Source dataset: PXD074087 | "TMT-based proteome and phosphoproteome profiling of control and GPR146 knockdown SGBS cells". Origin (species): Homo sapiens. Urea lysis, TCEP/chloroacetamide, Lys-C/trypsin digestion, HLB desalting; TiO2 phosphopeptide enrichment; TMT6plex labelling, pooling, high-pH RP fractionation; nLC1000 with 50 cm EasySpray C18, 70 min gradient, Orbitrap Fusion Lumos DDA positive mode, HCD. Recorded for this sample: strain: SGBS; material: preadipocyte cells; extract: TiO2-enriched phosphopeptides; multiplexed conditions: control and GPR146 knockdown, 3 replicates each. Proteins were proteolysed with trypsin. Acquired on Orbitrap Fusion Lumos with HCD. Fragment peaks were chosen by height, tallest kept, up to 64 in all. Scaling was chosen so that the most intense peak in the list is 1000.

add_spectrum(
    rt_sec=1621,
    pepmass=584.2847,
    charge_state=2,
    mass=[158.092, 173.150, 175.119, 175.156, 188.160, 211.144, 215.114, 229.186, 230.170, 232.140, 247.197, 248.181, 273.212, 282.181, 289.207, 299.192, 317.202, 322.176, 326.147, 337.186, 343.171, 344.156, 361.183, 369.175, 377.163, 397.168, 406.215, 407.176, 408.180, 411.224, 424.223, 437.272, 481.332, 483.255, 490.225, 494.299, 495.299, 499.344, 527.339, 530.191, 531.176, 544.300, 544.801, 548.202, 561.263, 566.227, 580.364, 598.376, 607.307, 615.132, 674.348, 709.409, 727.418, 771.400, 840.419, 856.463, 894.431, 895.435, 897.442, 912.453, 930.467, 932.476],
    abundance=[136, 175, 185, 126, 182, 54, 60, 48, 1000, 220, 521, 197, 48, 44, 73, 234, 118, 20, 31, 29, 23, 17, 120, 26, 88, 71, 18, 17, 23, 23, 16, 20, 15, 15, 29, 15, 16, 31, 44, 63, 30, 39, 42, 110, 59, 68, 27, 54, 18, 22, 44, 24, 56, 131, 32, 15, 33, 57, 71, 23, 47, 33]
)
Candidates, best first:
1. [TMT6plex]-S[Phospho]PLAEEGR (very high, 99%)
Mods: a TMT 6/10/11-plex tag on the N-terminus and phosphorylation on S1
Intensity explained: 43%
Bond coverage: 7 of 7
Protein's organism: Homo sapiens
Precursor neutral mass: 1166.555 Da
Order taken from the database: none
Assignments: 158.092 is y1-NH3 | 175.119 is y1 | 215.114 is y2-NH3 | 230.170 is intact tag | 232.140 is y2 | 282.181 is int(PLA) | 343.171 is y3-H2O | 344.156 is y3-NH3 | 361.183 is y3 | 369.175 is a1 | 397.168 is b1 | 411.224 is int(PLAE) | 490.225 is y4 | 561.263 is y5 | 580.364 is b4-H3PO4 | 607.307 is b3 | 674.348 is y6 | 709.409 is b5-H3PO4 | 771.400 is y7